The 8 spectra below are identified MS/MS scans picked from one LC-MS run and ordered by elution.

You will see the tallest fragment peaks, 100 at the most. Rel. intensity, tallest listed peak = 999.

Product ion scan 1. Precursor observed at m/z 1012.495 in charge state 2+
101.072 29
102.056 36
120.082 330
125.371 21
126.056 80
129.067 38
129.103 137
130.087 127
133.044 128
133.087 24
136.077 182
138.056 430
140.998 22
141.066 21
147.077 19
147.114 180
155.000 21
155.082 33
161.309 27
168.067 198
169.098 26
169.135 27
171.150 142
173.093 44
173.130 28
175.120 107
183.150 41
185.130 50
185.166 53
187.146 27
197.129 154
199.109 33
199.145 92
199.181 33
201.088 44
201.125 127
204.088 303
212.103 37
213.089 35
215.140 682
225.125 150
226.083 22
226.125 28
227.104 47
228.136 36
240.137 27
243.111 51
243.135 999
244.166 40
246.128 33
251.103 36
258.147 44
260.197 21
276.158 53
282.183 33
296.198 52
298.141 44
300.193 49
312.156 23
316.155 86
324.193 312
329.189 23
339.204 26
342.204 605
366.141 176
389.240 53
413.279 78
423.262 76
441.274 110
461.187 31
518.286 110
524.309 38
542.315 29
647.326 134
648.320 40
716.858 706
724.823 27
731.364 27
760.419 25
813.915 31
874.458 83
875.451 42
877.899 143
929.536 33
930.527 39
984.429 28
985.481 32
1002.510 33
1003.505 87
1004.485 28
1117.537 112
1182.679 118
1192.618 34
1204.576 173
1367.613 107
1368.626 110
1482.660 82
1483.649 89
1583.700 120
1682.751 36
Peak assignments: 147.114 y1 +K, 276.158 y2 +E, 389.240 y3 +L, 518.286 y4 +E, 647.326 y5 +Q[+0.9840], 760.419 y6 +L, 874.458 y7 +N, 1002.510 y8 +Q, 1117.537 y9 +D, 1204.576 y10 +S, 1367.613 y11 +Y, 1482.660 y12 +D, 1583.700 y13 +T, 1682.751 y14 +V, 243.135 b2 +EI, 342.204 b3 +V, 441.274 b4 +V, 542.315 b5 +T, 129.103 y1-H2O, 130.087 y1-NH3, 258.147 y2-H2O, 985.481 y8-NH3, 225.125 b2-H2O, 324.193 b3-H2O, 423.262 b4-H2O, 524.309 b5-H2O, 102.056 a1, 215.140 a2, 413.279 a4, 171.150 VV-CO internal, 173.130 VT-CO internal, 199.145 VV internal, 201.125 VT internal, 228.136 NL internal, 243.111 QN internal, 251.103 YS internal, 282.183 VVT-H2O internal, 300.193 VVT internal, 101.072 imm. Q, 136.077 imm. Y, 1368.626 y11 isotope
Peptide call: EIVVTDYSDQNLQ[+0.9840]ELEK
Conf.: high
Close rivals: none close
Modified residues: deamidation on Q13
Bonds covered: 15 of 16
Protein match: Nicotinamide N-methyltransferase (NNMT, P40261)
Residues: 80-96

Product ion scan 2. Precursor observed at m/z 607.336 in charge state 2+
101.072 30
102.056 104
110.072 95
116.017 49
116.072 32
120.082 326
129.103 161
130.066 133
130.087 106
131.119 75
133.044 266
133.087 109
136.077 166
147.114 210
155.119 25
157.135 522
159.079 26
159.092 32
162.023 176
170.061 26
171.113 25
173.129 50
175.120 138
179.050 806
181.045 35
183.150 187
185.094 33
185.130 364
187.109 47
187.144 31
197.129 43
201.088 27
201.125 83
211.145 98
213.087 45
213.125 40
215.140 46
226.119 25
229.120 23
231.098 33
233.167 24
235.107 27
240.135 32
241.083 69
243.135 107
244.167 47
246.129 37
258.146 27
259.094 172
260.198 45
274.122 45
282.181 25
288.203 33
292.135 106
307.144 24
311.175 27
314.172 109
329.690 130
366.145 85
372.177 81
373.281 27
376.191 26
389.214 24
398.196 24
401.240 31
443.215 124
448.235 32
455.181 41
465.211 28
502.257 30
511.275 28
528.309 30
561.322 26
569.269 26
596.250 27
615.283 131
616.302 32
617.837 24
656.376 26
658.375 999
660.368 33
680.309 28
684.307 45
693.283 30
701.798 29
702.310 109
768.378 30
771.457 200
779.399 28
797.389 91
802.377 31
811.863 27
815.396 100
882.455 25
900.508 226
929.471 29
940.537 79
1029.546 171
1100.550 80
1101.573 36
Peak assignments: 175.120 y1 +R, 288.203 y2 +L, 448.235 y3 +C[+57.0215], 561.322 y4 +L, 658.375 y5 +P, 329.690 y5^2+, 771.457 y6 +L, 900.508 y7 +E, 1029.546 y8 +Q[+0.9840], 185.130 b2 +AL, 314.172 b3 +Q[+0.9840], 443.215 b4 +E, 157.135 a2, 372.177 LQ[+0.9840]E internal, 102.056 imm. E, 133.044 imm. C(cam)
Peptide call: ALQ[+0.9840]ELPLC[+57.0215]LR
Conf.: high
Close rivals: none close
Modified residues: deamidation on Q3 and carbamidomethylation on C8
Bonds covered: 8 of 9
Protein match: Cell death regulator Aven (AVEN, Q9NQS1)
Residues: 186-195

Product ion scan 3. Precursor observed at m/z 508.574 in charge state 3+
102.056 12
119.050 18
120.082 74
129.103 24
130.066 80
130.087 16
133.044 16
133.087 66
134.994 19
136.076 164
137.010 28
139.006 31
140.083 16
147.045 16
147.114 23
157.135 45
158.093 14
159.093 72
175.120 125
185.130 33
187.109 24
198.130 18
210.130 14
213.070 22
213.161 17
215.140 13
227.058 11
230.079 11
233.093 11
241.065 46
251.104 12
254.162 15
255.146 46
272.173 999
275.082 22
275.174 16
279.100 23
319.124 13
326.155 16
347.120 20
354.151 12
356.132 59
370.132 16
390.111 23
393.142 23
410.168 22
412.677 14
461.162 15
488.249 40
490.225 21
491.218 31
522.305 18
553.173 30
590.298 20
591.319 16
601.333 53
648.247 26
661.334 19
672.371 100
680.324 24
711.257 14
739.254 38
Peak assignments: 175.120 y1 +R, 272.173 y2 +P, 488.249 y4 +TD, 601.333 y5 +L, 672.371 y6 +A, 279.100 b2 +YD, 393.142 b3 +N, 553.173 b4 +C[+57.0215], 739.254 b5 +W, 158.093 y1-NH3, 254.162 y2-H2O, 255.146 y2-NH3, 251.104 a2, 711.257 a5, 157.135 LA-CO internal, 185.130 LA internal, 215.140 LT internal, 230.079 DN internal, 275.082 NC[+57.0215] internal, 319.124 C[+57.0215]W-CO internal, 347.120 C[+57.0215]W internal, 390.111 DNC[+57.0215] internal, 461.162 NC[+57.0215]W internal, 133.044 imm. C(cam), 136.076 imm. Y, 159.093 imm. W
Peptide call: YDNC[+57.0215]WLALTDPR
Conf.: high
Close rivals: none close
Modified residues: carbamidomethylation on C4
Bonds covered: 9 of 11
Protein match: Phosphoenolpyruvate carboxykinase, cytosolic [GTP] (PCK1, P35558)
Residues: 72-83

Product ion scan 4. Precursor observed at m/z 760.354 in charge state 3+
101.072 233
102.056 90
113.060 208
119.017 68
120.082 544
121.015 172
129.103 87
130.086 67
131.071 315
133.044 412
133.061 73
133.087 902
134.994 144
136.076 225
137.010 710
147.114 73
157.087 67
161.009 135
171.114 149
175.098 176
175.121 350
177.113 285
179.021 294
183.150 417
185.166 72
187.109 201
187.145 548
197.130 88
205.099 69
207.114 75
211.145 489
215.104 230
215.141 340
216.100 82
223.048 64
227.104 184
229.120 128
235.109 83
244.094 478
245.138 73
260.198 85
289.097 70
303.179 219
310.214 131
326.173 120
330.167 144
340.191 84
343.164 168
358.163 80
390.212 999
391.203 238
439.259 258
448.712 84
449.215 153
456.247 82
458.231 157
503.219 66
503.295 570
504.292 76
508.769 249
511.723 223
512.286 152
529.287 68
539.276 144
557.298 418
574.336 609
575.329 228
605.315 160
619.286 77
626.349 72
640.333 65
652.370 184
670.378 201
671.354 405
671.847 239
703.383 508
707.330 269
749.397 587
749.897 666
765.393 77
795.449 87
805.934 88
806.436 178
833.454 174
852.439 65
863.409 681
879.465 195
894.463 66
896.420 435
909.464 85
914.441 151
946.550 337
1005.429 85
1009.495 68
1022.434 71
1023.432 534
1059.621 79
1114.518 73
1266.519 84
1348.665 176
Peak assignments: 175.121 y1 +R, 303.179 y2 +Q, 390.212 y3 +S, 503.295 y4 +L, 574.336 y5 +A, 703.383 y6 +Q[+0.9840], 863.409 y7 +C[+57.0215], 1023.432 y8 +C[+57.0215], 1266.519 y10 +DQ, 215.141 b2 +TL, 330.167 b3 +D, 458.231 b4 +Q, 557.298 b5 +V, 670.378 b6 +L, 914.441 b8 +ED, 1005.429 y8-H2O, 503.219 y8-H2O^2+, 197.130 b2-H2O, 539.276 b5-H2O, 652.370 b6-H2O, 187.145 a2, 343.164 DQV internal, 358.163 LED internal, 456.247 LDQV internal, 101.072 imm. Q, 102.056 imm. E, 133.044 imm. C(cam)
Peptide call: TLDQVLEDVDQC[+57.0215]C[+57.0215]Q[+0.9840]ALSQR
Conf.: high
Close rivals: none close
Modified residues: carbamidomethylation on C12, carbamidomethylation on C13 and deamidation on Q14
Bonds covered: 15 of 18
Protein match: Metaxin-2 (MTX2, O75431)
Residues: 178-196

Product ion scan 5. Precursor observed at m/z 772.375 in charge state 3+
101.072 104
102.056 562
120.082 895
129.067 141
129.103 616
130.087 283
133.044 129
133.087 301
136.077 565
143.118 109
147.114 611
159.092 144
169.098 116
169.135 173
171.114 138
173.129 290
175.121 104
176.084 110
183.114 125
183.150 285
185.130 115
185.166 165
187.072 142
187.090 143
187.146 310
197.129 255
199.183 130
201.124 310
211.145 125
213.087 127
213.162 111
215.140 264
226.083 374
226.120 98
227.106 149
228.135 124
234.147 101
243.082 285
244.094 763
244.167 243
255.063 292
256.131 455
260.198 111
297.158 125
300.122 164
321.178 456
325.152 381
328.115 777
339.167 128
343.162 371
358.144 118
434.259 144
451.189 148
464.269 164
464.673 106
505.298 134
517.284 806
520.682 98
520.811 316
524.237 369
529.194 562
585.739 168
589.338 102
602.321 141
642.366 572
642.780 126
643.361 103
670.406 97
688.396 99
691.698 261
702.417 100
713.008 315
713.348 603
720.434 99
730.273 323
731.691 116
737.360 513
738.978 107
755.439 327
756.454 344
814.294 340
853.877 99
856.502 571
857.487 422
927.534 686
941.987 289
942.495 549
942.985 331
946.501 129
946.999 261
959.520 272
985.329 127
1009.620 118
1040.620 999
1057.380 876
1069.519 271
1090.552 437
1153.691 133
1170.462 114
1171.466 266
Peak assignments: 147.114 y1 +K, 234.147 y2 +S, 321.178 y3 +S, 434.259 y4 +I, 505.298 y5 +A, 642.366 y6 +H, 755.439 y7 +L, 856.502 y8 +T, 927.534 y9 +A, 464.269 y9^2+, 1040.620 y10 +L, 520.811 y10^2+, 1153.691 y11 +I, 129.103 y1-H2O, 130.087 y1-NH3, 102.056 imm. E, 133.044 imm. C(cam)
Peptide call: [+42.0106]-M[+15.9949]EDPVC[+57.0215]ENEILATLHAISSK
Conf.: high
Close rivals: none close
Modified residues: acetylation on the N-terminus, oxidation on M1 and carbamidomethylation on C6
Bonds covered: 11 of 19
Protein match: Glycine dehydrogenase (decarboxylating), mitochondrial (GLDC, P23378)
Residues: 107-126

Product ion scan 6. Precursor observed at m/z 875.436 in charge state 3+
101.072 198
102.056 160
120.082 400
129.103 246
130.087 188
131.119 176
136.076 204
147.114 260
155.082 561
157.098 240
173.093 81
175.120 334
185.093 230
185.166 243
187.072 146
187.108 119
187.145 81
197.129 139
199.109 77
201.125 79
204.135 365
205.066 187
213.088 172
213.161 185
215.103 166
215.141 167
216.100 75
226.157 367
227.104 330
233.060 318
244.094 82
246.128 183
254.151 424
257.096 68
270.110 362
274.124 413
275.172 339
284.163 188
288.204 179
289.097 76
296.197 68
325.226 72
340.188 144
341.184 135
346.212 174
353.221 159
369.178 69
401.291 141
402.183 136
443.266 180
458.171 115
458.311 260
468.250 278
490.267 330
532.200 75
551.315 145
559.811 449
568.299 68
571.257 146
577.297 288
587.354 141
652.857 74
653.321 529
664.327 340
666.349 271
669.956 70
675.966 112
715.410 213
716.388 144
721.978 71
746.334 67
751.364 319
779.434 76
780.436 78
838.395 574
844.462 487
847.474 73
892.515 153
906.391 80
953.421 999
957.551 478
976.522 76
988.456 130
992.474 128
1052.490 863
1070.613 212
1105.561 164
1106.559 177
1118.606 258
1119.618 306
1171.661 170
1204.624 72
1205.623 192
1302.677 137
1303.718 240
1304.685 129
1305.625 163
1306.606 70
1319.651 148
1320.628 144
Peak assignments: 147.114 y1 +K, 204.135 y2 +G, 275.172 y3 +A, 346.212 y4 +A, 490.267 y6 +GS, 577.297 y7 +S, 664.327 y8 +S, 751.364 y9 +S, 838.395 y10 +S, 953.421 y11 +D, 1052.490 y12 +V, 1305.625 y15 +PGV, 653.321 y15^2+, 213.161 b2 +LV, 847.474 b7, 976.522 b8 +E, 1105.561 b9 +E, 1204.624 b10 +V, 1319.651 b11 +D, 129.103 y1-H2O, 130.087 y1-NH3, 187.108 y2-NH3, 296.197 b3-H2O, 443.266 b4-H2O, 716.388 b6-H2O, 185.166 a2, 216.100 GSA internal, 254.151 PGV internal, 270.110 DPG internal, 353.221 PGVV internal, 369.178 VDPG internal, 468.250 PGVVD internal, 102.056 imm. E, 120.082 imm. F, 1106.559 b9 isotope
Peptide call: LVTFLC[+57.0215]LEEVDPGVVDSSSSGSAAGK
Conf.: high
Close rivals: none close
Modified residues: carbamidomethylation on C6
Bonds covered: 17 of 25
Protein match: ATP-binding cassette sub-family C member 6 (ABCC6, O95255)
Residues: 601-626

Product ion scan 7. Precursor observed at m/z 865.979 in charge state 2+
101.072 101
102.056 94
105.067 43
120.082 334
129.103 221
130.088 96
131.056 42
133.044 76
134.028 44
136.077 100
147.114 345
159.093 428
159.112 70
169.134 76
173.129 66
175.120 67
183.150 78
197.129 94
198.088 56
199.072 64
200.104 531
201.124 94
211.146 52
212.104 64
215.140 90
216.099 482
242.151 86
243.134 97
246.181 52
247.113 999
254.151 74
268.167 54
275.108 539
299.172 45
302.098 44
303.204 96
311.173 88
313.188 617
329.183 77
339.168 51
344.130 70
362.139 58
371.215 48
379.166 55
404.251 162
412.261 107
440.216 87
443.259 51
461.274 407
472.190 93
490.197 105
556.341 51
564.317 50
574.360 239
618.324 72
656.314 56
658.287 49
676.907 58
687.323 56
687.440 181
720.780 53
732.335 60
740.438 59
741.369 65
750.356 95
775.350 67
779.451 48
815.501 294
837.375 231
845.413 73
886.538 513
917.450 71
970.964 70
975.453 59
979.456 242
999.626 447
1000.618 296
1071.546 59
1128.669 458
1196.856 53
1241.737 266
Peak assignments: 147.114 y1 +K, 246.181 y2 +V, 303.204 y3 +G, 404.251 y4 +T, 461.274 y5 +G, 574.360 y6 +I, 687.440 y7 +L, 815.501 y8 +Q, 886.538 y9 +A, 999.626 y10 +L, 1128.669 y11 +E, 1241.737 y12 +L, 490.197 b4, 732.335 b6 +LE, 845.413 b7 +L, 129.103 y1-H2O, 130.088 y1-NH3, 443.259 y5-H2O, 556.341 y6-H2O, 472.190 b4-H2O, 133.044 a1, 198.088 GTG-H2O internal, 216.099 GTG internal, 313.188 LAQ internal, 329.183 IGTG internal, 101.072 imm. Q, 102.056 imm. E
Peptide call: C[+57.0215]ISQ[+0.9840]LELAQLIGTGVK
Conf.: high
Close rivals: none close
Modified residues: carbamidomethylation on C1 and deamidation on Q4
Bonds covered: 12 of 15

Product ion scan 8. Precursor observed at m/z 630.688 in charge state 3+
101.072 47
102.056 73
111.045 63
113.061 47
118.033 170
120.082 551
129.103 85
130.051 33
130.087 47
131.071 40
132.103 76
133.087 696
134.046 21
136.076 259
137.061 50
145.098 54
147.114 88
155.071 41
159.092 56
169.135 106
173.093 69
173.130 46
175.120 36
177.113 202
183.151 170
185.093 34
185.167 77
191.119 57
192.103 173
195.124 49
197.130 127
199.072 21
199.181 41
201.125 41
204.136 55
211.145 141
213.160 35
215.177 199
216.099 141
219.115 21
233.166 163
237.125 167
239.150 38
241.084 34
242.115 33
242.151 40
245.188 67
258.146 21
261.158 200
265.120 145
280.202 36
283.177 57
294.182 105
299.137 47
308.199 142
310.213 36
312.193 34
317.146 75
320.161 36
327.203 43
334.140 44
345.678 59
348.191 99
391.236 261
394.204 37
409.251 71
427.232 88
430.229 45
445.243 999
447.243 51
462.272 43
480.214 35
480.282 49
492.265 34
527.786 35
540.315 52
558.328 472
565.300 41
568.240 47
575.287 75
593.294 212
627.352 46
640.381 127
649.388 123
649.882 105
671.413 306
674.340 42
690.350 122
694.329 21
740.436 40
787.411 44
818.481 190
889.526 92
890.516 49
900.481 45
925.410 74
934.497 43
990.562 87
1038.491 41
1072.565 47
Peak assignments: 147.114 y1 +K, 204.136 y2 +G, 261.158 y3 +G, 348.191 y4 +S, 445.243 y5 +P, 558.328 y6 +L, 671.413 y7 +I, 818.481 y8 +F, 889.526 y9 +A, 990.562 y10 +T, 649.388 y13^2+ +PPL, 265.120 b2 +YT, 480.214 b4 +SQ, 593.294 b5 +L, 690.350 b6 +P, 787.411 b7 +P, 900.481 b8 +L, 1072.565 b10 +TA, 129.103 y1-H2O, 130.087 y1-NH3, 427.232 y5-H2O, 540.315 y6-H2O, 327.203 y7-H2O^2+, 640.381 y13-H2O^2+, 334.140 b3-H2O, 575.287 b5-H2O, 237.125 a2, 565.300 a5, 145.098 TA-CO internal, 173.093 TA internal, 183.151 LP-CO internal, 185.093 PS internal, 191.119 AF-CO internal, 211.145 LP internal, 216.099 SQ internal, 219.115 AF internal, 242.115 PSG internal, 242.151 QL internal, 294.182 PLT-H2O internal, 299.137 PSGG internal, 308.199 LPP internal, 312.193 PLT internal, 317.146 TSQ internal, 320.161 TAF internal, 430.229 TSQL internal, 480.282 PPLTA internal, 627.352 PPLTAF internal, 101.072 imm. Q, 120.082 imm. F, 136.076 imm. Y
Peptide call: YTSQLPPLTAFILPSGGK
Conf.: high
Close rivals: none close
Modified residues: none
Bonds covered: 15 of 17
Protein match: Corrinoid adenosyltransferase MMAB (MMAB, Q96EY8)
Residues: 160-177

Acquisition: The sample analysed here came from Homo sapiens. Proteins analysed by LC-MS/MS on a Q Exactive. Recorded for this sample: method: Q Exactive, LC-MS/MS. The digest was prepared with trypsin. The peptide ions were fragmented by HCD.